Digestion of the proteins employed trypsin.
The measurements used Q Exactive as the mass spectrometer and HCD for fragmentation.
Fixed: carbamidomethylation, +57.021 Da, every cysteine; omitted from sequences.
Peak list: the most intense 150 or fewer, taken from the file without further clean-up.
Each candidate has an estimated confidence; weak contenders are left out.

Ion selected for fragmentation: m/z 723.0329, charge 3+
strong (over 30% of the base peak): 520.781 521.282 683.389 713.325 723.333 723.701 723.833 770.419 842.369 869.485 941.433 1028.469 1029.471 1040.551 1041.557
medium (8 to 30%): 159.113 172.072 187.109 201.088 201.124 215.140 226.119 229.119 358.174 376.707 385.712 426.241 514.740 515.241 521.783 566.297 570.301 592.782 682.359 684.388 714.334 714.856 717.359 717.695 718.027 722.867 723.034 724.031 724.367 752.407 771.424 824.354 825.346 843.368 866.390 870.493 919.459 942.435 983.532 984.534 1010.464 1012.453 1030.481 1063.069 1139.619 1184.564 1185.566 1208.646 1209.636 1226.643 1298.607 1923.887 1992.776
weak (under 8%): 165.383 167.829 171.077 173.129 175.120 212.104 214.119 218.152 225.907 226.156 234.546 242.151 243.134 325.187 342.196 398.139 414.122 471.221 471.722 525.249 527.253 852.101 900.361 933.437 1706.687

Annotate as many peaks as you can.
1028.469 y9, 842.369 y7, 713.325 y6, 1040.551 b10, 520.781 b10++, 683.389 b6, 941.433 y8, 1029.471 y9 isotope, 869.485 b8, 1041.557 b10 isotope, 521.282 b10++ isotope, 770.419 b7, 723.034 p+++, 717.359 p-NH3+++, 752.407 b7-H2O, 714.334 y6 isotope, 983.532 b9, 1139.619 b11, 843.368 y7 isotope, 717.695 p-NH3+++ isotope, 187.109 internal SV, 1298.607 y12, 514.740 y9++, 385.712 b7++, 570.301 b5, 1030.481 y9 2nd isotope, 201.124 internal LS, 684.388 b6 isotope, 376.707 b7-H2O++, 1208.646 b12-H2O, 515.241 y9++ isotope, 824.354 y7-H2O, 771.424 b7 isotope, 1184.564 y11, 426.241 b8-H2O++, 159.113 internal SV-CO, 942.435 y8 isotope, 1226.643 b12, 870.493 b8 isotope, 358.174 internal SVNG, 984.534 b9 isotope, 1010.464 y9-H2O, 825.346 y7-NH3, 521.783 b10++ 2nd isotope, 718.027 p-NH3+++ 2nd isotope, 229.119 internal VE, 172.072 internal NG, 592.782 y11++, 1185.566 y11 isotope, 173.129 internal LS-CO, 527.253 y4, 471.722 y8++ isotope, 471.221 y8++, 342.196 b6++, 214.119 internal VN, 242.151 internal QL

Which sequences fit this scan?
- RGDQLLSVNGVSVEGENHEK (confidence 0.99)

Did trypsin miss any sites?
Number missed: 1, directly after R1.